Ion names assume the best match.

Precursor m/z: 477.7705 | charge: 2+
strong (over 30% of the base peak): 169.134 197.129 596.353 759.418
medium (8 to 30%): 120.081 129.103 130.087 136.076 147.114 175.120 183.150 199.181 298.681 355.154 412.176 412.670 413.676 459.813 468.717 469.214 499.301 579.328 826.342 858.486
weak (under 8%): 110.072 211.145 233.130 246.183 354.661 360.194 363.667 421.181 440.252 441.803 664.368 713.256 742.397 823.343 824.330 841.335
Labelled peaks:
147.114	y1
129.103	y1-H2O
130.087	y1-NH3
664.368	y6-CH4SO
199.181	a2
120.081	imm(F)
Proposed peptides:
1. LIVSTFM[+15.9949]K | about even, 60%
2. another sequence or form | about even, 40%
Measured neutral mass: 953.526 Da

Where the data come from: The sample analysed here came from Saccharomyces cerevisiae. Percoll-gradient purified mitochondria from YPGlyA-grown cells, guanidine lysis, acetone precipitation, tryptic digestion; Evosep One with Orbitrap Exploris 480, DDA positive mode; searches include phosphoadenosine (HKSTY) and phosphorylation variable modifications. Sample conditions: material: mitochondria; genotype: fmp40 deletion; method: Orbitrap Exploris 480, DDA positive mode. Protease used: trypsin. Fragmentation = HCD.